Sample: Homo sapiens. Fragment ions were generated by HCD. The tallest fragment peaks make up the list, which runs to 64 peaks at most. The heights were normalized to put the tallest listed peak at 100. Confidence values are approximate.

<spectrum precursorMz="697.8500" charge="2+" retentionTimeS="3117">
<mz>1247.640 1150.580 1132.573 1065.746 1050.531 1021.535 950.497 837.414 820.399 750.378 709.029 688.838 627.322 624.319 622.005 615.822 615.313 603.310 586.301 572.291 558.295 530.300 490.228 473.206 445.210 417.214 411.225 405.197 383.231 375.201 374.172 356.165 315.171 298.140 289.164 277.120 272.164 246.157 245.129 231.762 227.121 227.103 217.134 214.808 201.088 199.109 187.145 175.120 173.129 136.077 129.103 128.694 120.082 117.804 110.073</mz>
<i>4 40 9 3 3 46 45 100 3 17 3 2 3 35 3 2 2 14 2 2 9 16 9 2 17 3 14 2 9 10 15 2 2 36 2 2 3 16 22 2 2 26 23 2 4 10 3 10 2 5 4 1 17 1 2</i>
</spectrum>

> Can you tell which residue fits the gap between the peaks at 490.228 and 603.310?
The spacing comes out at 113.082. That corresponds to leucine or isoleucine (L/I), residue mass 113.084.

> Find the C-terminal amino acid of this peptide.
Arginine (R)

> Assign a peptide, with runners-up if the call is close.
1. FPEAISFIDEAR	probable

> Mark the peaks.
120.082: Imm-F | 175.120: y1 | 199.109: int. PE-CO | 201.088: int. EA | 217.134: a2 | 227.103: int. PE | 227.121: b2-H2O | 245.129: b2 | 246.157: y2 | 272.164: int. AIS | 298.140: int. PEA | 356.165: b3-H2O | 374.172: b3 | 375.201: y3 | 411.225: int. PEAI | 417.214: a4 | 445.210: b4 | 473.206: y4-NH3 | 490.228: y4 | 530.300: a5 | 558.295: b5 | 603.310: y5 | 615.313: y11-H2O^2 | 624.319: y11^2 | 627.322: b6-H2O | 750.378: y6 | 837.414: y7 | 950.497: y8 | 1021.535: y9 | 1132.573: y10-H2O | 1150.580: y10 | 1247.640: y11

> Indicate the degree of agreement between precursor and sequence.
The calculated m/z is 697.8512, so the error is -1.7 ppm.

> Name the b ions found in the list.
b2, b3, b4 and b5.